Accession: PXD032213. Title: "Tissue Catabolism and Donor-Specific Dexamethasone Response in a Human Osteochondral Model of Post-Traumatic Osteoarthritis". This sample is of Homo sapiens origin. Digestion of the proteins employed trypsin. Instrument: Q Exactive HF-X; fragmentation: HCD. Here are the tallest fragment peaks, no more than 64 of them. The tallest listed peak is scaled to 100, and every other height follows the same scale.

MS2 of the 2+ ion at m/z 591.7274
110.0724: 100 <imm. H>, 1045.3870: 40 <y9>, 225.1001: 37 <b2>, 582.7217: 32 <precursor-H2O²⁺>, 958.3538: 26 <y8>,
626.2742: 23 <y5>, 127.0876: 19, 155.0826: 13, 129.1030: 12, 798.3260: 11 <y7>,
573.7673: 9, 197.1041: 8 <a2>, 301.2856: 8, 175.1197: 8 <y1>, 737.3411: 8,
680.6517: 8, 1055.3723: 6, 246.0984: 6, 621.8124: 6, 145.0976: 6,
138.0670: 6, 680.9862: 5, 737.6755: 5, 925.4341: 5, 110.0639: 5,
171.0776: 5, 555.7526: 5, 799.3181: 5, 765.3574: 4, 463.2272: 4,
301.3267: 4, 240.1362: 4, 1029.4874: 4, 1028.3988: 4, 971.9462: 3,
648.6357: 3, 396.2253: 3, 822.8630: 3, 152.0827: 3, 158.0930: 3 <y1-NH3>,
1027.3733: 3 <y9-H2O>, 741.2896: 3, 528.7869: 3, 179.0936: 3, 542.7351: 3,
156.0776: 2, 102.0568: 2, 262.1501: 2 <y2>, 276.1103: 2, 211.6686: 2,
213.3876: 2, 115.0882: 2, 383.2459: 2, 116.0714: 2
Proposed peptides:
  HSC[+57.0215]GDGFC[+57.0215]SR, probability 0.99
Modified residues: carbamidomethylation on C3 and carbamidomethylation on C8; Formula: C45H67N17O17S2; Theoretical neutral mass: 1181.4342 Da; Backbone bonds with an ion: 6 of 9; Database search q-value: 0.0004; Measured neutral mass: 1181.440 Da; Residues the ladder does not order: G4-D5, G6-C8